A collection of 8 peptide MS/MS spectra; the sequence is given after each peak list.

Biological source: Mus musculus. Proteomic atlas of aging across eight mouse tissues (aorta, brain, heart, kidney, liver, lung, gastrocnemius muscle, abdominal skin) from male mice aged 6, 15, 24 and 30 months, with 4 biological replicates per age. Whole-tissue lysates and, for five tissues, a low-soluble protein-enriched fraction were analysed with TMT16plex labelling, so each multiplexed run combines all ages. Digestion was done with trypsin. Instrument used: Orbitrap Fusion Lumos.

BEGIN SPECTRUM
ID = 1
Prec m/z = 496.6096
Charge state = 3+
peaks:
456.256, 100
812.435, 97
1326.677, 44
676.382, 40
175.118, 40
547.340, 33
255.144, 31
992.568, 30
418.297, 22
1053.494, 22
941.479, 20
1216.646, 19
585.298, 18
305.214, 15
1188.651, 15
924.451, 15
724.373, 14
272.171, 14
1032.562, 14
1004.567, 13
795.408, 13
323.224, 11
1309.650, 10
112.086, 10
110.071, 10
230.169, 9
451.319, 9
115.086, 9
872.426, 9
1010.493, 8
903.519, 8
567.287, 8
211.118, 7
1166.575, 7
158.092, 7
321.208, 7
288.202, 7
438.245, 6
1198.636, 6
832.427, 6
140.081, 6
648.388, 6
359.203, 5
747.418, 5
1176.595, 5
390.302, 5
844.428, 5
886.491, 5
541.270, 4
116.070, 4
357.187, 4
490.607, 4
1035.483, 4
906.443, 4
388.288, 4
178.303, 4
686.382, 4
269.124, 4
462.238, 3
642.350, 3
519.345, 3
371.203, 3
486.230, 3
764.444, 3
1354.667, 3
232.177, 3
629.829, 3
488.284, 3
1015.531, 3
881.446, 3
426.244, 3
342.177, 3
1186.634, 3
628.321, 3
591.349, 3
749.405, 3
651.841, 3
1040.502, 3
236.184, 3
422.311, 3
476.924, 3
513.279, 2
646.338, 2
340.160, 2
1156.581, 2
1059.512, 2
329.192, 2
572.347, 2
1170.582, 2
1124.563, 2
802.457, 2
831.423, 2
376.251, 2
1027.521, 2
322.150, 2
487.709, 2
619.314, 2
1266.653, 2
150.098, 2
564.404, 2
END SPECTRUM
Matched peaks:
mz,ion
175.12,y1
272.17,y2
359.20,y3
456.26,y4
585.30,y5
371.20,y6^2+
812.44,y7
941.48,y8
418.30,b1
547.34,b2
676.38,b3
747.42,b4
903.52,b5
1032.56,b6
1216.65,b8
158.09,y1-NH3
255.14,y2-NH3
342.18,y3-NH3
438.25,y4-H2O
567.29,y5-H2O
724.37,y6-NH3
795.41,y7-NH3
924.45,y8-NH3
462.24,y8-H2O^2+
1053.49,y9-NH3
886.49,b5-NH3
1015.53,b6-NH3
1198.64,b8-H2O
390.30,a1
519.35,a2
648.39,a3
1004.57,a6
1188.65,a8
490.61,parent-H2O^3+
357.19,internal EAR
486.23,internal EEAR
112.09,R-NH3 immonium
305.21,tag ion
Best match: [TMTpro]-LEEAREPSPR
Confidence in the match: 99%
Backbone bonds with an ion: 9 of 9; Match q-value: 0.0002; Measured neutral mass: 1486.807 Da

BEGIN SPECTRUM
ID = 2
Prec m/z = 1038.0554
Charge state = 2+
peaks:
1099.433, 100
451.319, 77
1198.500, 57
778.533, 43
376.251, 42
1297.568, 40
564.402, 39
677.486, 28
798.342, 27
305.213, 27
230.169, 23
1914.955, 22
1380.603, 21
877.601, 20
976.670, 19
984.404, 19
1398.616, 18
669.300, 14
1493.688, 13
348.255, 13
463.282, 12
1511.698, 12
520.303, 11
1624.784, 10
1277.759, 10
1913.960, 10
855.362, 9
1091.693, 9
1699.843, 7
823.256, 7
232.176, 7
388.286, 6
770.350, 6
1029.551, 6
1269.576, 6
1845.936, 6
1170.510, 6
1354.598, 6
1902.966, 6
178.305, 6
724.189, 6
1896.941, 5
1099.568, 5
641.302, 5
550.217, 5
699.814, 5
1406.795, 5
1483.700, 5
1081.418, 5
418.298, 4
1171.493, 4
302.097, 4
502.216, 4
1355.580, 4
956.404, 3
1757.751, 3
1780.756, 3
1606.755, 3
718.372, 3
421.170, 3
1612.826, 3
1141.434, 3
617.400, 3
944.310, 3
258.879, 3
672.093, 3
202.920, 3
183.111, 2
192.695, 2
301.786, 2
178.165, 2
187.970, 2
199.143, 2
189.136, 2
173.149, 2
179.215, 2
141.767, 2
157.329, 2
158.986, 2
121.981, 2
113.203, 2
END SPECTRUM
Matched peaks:
mz,ion
451.32,y1
564.40,y2
677.49,y3
778.53,y4
877.60,y5
976.67,y6
1091.69,y7
1277.76,y9
1406.80,y10
1612.83,y12
1699.84,y13
376.25,b1
463.28,b2
520.30,b3
669.30,b4
798.34,b5
855.36,b6
984.40,b7
1099.43,b8
1198.50,b9
1297.57,b10
1398.62,b11
1511.70,b12
1624.78,b13
1081.42,b8-H2O
1380.60,b11-H2O
1493.69,b12-H2O
348.26,a1
641.30,a4
770.35,a5
956.40,a7
1170.51,a9
1269.58,a10
1483.70,a12
199.14,internal VV
302.10,internal GED
305.21,tag ion
Best match: [+304.2071]-ASGC[+45.9877]EGEDVVTLLK[+304.2071]
Confidence in the match: 90%
Measured neutral mass: 2074.096 Da

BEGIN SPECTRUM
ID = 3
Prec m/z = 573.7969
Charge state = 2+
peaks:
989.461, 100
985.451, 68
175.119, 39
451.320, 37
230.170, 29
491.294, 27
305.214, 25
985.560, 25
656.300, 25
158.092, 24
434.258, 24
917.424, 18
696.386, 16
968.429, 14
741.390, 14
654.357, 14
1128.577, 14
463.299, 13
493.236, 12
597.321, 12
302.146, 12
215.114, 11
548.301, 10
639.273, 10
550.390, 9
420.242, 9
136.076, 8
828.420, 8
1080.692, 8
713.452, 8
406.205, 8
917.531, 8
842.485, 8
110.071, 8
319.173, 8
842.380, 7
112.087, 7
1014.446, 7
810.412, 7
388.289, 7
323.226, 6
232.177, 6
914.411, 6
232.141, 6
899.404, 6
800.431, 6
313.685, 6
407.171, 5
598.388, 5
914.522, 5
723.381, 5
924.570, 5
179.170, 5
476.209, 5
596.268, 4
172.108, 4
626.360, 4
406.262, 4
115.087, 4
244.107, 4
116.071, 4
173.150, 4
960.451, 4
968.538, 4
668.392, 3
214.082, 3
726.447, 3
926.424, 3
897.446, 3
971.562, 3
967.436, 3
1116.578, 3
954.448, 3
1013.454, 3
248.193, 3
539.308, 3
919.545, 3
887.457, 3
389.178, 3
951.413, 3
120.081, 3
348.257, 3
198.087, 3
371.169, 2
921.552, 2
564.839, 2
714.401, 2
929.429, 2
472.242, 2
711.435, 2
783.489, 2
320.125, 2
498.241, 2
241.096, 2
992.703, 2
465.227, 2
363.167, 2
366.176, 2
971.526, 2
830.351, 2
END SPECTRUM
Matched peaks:
mz,ion
175.12,y1
232.14,y2
319.17,y3
406.21,y4
493.24,y5
656.30,y6
491.29,b1
654.36,b2
741.39,b3
828.42,b4
158.09,y1-NH3
215.11,y2-NH3
302.15,y3-NH3
389.18,y4-NH3
476.21,y5-NH3
639.27,y6-NH3
723.38,b3-H2O
810.41,b4-H2O
897.45,b5-H2O
463.30,a1
626.36,a2
800.43,a4
112.09,R-NH3 immonium
136.08,Y immonium
305.21,tag ion
Best match: [TMTpro]-WYSSSGR
Confidence in the match: 99%
Backbone bonds with an ion: 6 of 6; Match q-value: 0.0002; Measured neutral mass: 1145.579 Da

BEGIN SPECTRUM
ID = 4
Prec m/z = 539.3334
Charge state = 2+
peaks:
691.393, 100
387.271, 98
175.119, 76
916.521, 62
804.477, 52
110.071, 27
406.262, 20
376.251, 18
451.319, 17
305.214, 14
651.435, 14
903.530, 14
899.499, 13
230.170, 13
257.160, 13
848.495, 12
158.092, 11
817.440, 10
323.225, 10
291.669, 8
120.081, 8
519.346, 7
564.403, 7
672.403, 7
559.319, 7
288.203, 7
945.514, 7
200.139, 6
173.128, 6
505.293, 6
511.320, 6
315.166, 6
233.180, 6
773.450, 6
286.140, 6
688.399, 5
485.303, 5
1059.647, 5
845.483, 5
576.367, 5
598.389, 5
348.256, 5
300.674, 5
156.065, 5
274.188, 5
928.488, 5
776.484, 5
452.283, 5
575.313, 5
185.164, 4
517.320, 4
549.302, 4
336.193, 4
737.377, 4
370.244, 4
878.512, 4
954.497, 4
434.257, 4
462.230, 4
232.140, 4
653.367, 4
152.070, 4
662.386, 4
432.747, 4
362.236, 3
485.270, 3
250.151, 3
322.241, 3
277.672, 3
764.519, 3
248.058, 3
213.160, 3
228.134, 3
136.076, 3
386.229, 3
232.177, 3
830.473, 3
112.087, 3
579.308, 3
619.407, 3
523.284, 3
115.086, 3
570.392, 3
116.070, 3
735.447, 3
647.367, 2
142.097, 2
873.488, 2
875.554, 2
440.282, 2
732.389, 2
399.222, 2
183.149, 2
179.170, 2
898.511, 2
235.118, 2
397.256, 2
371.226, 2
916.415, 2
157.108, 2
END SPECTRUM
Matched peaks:
mz,ion
175.12,y1
274.19,y2
387.27,y3
559.32,y5
672.40,y6
406.26,b1
519.35,b2
576.37,b3
691.39,b4
804.48,b5
157.11,y1-H2O
158.09,y1-NH3
257.16,y2-NH3
370.24,y3-NH3
485.27,y4-NH3
776.48,a5
185.16,internal LV-CO
213.16,internal LV
286.14,internal LGD
399.22,internal LGDL
112.09,R-NH3 immonium
305.21,tag ion
Best match: [TMTpro]-TLGDLVR
Confidence in the match: 99%
Backbone bonds with an ion: 6 of 6; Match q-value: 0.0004; Measured neutral mass: 1076.652 Da

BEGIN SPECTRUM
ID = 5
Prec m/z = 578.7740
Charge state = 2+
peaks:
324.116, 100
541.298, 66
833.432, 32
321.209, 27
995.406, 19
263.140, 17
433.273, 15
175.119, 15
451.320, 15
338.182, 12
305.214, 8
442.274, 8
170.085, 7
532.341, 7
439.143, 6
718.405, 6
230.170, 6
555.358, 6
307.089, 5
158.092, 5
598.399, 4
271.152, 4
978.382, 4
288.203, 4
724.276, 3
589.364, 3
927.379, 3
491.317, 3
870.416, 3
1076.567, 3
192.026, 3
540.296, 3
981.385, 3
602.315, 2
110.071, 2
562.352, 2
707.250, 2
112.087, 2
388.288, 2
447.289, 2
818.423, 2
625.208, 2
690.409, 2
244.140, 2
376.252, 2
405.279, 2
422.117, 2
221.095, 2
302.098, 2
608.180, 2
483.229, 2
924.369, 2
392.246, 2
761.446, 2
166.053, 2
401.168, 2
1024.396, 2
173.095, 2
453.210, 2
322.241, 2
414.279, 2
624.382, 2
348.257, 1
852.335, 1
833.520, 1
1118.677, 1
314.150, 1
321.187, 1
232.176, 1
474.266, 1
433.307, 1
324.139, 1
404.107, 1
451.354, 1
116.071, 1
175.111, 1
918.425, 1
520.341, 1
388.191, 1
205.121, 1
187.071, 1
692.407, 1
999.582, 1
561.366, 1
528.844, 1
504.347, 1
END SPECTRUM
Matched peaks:
mz,ion
175.12,y1
324.12,y2
439.14,y3
625.21,y5
724.28,y6
433.27,b1
532.34,b2
589.36,b3
718.41,b4
833.43,b5
158.09,y1-NH3
307.09,y2-NH3
422.12,y3-NH3
608.18,y5-NH3
707.25,y6-NH3
405.28,a1
504.35,a2
561.37,a3
690.41,a4
187.07,internal GE
302.10,internal GED
401.17,internal VGED
112.09,R-NH3 immonium
305.21,tag ion
Best match: [+304.2071]-QVGEDC[+45.9877]R
Confidence in the match: 90%
Measured neutral mass: 1155.533 Da

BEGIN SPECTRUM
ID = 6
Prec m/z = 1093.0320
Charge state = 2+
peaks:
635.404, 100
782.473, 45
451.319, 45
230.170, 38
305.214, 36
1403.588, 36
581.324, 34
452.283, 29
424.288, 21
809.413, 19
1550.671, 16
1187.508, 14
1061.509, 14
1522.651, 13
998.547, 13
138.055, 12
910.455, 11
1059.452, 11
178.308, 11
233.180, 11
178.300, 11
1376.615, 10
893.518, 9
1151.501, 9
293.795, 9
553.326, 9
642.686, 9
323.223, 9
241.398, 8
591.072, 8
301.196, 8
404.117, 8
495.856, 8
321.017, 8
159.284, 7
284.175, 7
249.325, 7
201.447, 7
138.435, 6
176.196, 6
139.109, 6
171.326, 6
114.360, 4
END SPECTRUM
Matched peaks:
mz,ion
451.32,y1
635.40,y3
782.47,y4
998.55,y6
452.28,b1
581.32,b2
809.41,b5
910.46,b6
1059.45,b7
1187.51,b8
1403.59,b10
1550.67,b11
424.29,a1
553.33,a2
1522.65,a11
305.21,tag ion
Best match: [+304.2071]-FEGGNTC[+45.9877]QSEFPSK[+304.2071]
Confidence in the match: 90%
Measured neutral mass: 2184.049 Da

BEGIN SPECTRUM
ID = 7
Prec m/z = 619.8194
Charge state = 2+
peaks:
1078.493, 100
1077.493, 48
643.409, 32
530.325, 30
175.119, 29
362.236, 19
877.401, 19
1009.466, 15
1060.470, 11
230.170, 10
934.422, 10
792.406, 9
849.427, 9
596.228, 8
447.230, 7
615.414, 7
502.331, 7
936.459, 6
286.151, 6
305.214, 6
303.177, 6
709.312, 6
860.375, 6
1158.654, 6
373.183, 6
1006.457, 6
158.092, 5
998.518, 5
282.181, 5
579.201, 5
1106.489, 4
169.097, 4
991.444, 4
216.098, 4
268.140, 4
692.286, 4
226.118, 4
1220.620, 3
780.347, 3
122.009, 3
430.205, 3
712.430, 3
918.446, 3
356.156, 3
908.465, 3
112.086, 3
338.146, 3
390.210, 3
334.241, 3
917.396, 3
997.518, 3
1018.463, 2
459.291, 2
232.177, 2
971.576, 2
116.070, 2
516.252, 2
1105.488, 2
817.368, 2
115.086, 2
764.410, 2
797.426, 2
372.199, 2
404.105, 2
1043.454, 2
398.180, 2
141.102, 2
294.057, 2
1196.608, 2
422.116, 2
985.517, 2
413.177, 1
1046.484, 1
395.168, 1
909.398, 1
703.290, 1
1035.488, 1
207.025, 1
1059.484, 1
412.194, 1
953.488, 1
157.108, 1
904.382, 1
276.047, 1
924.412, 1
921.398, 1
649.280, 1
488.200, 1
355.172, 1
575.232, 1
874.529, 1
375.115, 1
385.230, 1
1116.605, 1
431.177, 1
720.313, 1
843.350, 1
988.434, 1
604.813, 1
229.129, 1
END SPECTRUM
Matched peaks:
mz,ion
175.12,y1
303.18,y2
390.21,y3
447.23,y4
596.23,y5
709.31,y6
780.35,y7
877.40,y8
362.24,b1
459.29,b2
530.33,b3
643.41,b4
792.41,b5
849.43,b6
936.46,b7
157.11,y1-H2O
158.09,y1-NH3
286.15,y2-NH3
372.20,y3-H2O
373.18,y3-NH3
430.21,y4-NH3
579.20,y5-NH3
692.29,y6-NH3
860.38,y8-NH3
918.45,b7-H2O
334.24,a1
502.33,a3
615.41,a4
764.41,a5
908.47,a7
141.10,internal PA-CO
169.10,internal PA
207.03,internal C[+45.9877]G
216.10,internal SQ
276.05,internal C[+45.9877]GS-H2O
282.18,internal PAL
294.06,internal C[+45.9877]GS
422.12,internal C[+45.9877]GSQ
431.18,internal PALC[+45.9877]
488.20,internal PALC[+45.9877]G
575.23,internal PALC[+45.9877]GS
112.09,R-NH3 immonium
305.21,tag ion
Best match: [+304.2071]-GPALC[+45.9877]GSQR
Confidence in the match: 90%
Measured neutral mass: 1237.624 Da

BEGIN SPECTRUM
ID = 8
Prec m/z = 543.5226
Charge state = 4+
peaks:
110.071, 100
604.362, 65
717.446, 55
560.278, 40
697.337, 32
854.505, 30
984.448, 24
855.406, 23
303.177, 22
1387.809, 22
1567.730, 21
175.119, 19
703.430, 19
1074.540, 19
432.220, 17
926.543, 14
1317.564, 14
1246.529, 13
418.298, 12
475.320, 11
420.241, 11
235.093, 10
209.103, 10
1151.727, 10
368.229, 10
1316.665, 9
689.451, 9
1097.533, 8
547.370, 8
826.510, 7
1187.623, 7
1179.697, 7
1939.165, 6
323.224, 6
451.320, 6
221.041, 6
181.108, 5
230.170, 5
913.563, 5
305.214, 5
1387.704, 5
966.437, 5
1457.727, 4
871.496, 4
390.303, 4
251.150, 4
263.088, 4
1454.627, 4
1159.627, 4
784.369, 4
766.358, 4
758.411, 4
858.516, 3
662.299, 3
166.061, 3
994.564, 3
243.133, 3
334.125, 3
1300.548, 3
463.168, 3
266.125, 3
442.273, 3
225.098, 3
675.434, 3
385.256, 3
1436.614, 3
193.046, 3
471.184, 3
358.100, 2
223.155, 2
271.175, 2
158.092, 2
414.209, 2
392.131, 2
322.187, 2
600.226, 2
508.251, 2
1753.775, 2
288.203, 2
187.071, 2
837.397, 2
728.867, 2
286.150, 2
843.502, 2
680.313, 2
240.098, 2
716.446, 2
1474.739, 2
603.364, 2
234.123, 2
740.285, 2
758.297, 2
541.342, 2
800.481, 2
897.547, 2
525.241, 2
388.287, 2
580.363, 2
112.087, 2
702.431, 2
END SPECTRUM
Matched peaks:
mz,ion
175.12,y1
303.18,y2
432.22,y3
560.28,y4
697.34,y5
784.37,y6
855.41,y7
984.45,y8
1097.53,y9
1246.53,y10
1317.56,y11
1454.63,y12
1753.78,y15
418.30,b1
475.32,b2
604.36,b3
717.45,b4
854.51,b5
1074.54,b7
1187.62,b8
1316.67,b9
1387.70,b10
1474.74,b11
158.09,y1-NH3
286.15,y2-NH3
414.21,y3-H2O
680.31,y5-NH3
766.36,y6-H2O
837.40,y7-H2O
966.44,y8-H2O
1300.55,y11-NH3
1436.61,y12-H2O
728.87,b11-H2O^2+
390.30,a1
689.45,a4
826.51,a5
1159.63,a8
181.11,internal HA-CO
187.07,internal GE
193.05,internal AC[+45.9877]-CO
209.10,internal HA
221.04,internal AC[+45.9877]
223.16,internal LH-CO
225.10,internal SH
235.09,internal C[+45.9877]I-CO
243.13,internal EL
251.15,internal LH
263.09,internal C[+45.9877]I
266.13,internal HQ
322.19,internal LHA
334.13,internal AC[+45.9877]I
358.10,internal HAC[+45.9877]
392.13,internal C[+45.9877]IE
463.17,internal AC[+45.9877]IE
471.18,internal LHAC[+45.9877]
110.07,H immonium
112.09,R-NH3 immonium
305.21,tag ion
Best match: [+304.2071]-IGELHAC[+45.9877]IEASHQEQR
Confidence in the match: 90%
Measured neutral mass: 2170.061 Da